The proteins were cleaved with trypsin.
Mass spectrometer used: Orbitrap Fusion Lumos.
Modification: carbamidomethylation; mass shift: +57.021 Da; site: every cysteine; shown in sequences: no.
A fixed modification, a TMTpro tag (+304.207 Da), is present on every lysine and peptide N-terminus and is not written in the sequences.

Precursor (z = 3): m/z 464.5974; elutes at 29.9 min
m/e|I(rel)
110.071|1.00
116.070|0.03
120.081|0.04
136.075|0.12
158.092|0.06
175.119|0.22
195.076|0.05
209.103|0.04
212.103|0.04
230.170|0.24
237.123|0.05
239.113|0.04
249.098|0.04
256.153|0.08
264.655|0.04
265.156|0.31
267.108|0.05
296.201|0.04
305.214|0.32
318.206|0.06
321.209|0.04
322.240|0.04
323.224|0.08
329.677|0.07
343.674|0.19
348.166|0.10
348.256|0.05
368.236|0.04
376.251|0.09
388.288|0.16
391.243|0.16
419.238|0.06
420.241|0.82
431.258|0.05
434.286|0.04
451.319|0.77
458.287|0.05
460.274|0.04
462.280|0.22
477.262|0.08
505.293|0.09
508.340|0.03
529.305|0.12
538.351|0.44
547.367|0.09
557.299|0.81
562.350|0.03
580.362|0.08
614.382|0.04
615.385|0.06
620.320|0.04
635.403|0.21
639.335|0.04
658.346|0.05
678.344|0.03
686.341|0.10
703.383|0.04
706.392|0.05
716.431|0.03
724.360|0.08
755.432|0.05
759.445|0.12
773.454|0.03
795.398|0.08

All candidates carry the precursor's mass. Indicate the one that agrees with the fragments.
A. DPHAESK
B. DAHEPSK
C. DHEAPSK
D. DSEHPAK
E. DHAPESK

Answer: C (DHEAPSK). Per candidate, the matched b and y ions number 3 for A, 5 for B, 8 for C, 2 for D and 4 for E.

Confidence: 0.99
Assignments: 451.319 y1 | 538.351 y2 | 635.403 y3 | 318.206 y3^2 | 420.241 b1 | 557.299 b2 | 686.341 b3 | 343.674 b3^2 | 529.305 a2 | 658.346 a3 | 239.113 internal HE-CO | 249.098 internal HE-H2O | 267.108 internal HE | 110.071 H immonium | 305.214 whole tag